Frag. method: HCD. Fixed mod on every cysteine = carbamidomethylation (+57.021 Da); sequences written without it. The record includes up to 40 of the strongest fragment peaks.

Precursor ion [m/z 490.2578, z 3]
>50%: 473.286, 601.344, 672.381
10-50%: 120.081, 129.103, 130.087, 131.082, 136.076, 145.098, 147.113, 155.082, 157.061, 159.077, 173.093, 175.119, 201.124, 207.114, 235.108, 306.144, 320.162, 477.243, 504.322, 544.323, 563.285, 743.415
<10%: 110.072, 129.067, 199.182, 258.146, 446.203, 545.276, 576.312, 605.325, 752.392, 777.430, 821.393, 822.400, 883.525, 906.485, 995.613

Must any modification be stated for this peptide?
No, none to report.

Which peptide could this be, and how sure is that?
SAVSFAYAAGAGQLR (prob. 0.99)

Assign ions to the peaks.
  120.081 immonium F
  129.067 internal AG
  131.082 a(2)
  136.076 immonium Y
  159.077 b(2)
  175.119 y(1)
  207.114 internal SF-CO
  235.108 internal SF
  258.146 b(3)
  306.144 internal SFA
  473.286 y(4)
  544.323 y(5)
  545.276 b(6)-H2O
  563.285 b(6)
  601.344 y(6)
  672.381 y(7)
  743.415 y(8)
  906.485 y(9)

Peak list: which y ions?
y1, y4, y5, y6, y7, y8 and y9.

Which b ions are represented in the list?
b2, b3 and b6.

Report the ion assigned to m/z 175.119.
m/z 175.119 is identified as y(1), representing the last residue (R), charge 1+.

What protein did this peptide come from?
Contactin-associated protein-like 3B (CNTNAP3B, Q96NU0), residues 653 to 667; number of other genes with the same peptide: 1.